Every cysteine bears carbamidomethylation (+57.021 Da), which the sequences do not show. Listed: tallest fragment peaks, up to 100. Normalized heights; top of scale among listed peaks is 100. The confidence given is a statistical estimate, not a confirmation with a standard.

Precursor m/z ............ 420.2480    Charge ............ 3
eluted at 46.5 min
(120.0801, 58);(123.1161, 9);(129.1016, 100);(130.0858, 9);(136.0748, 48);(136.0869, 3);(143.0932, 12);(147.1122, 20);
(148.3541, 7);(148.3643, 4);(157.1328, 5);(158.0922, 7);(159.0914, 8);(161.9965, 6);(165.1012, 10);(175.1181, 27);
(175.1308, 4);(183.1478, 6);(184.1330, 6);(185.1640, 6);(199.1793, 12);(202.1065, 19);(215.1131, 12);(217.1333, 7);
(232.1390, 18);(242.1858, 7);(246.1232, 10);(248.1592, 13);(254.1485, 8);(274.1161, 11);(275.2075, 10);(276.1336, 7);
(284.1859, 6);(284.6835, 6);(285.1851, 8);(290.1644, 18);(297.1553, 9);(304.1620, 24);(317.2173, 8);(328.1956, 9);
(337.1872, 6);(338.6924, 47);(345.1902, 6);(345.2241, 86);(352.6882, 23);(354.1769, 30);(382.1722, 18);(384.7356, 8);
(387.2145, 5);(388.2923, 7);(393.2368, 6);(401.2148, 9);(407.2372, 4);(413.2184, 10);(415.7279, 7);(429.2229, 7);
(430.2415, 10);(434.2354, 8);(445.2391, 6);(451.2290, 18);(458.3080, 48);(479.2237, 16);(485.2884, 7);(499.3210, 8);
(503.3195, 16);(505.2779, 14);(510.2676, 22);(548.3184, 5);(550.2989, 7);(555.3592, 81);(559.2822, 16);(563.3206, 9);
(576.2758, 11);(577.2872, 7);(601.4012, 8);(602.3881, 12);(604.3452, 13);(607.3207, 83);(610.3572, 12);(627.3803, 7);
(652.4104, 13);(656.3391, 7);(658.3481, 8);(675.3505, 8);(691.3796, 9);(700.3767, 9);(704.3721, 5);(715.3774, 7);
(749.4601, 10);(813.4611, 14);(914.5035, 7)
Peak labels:
ion	m/z
y1	175.12
y2	232.14
y3	345.22
y4	458.31
y5	555.36
y6	652.41
y7	749.46
b5	382.17
b6	510.27
b7	607.32
b7²⁺	304.16
b8	704.37
b8²⁺	352.69
b9²⁺	401.21
b10	914.50
y1-NH3	158.09
y2-NH3	215.11
y3-NH3	328.20
a5	354.18
Possible peptides:
1) GGD[Dehydrated]GIKPPPIIGR - likely
Precursor neutral mass: 1257.722 Da

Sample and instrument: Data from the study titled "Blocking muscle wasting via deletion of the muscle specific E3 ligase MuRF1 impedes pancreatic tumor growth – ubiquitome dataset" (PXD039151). This sample is of Mus musculus origin. Sample conditions: material: tibialis anterior muscle (pooled); extract: diGly (K-ε-GG) ubiquitin remnant peptide enrichment. Digest: trypsin. Fragmentation by HCD; spectra measured on Orbitrap Fusion Lumos.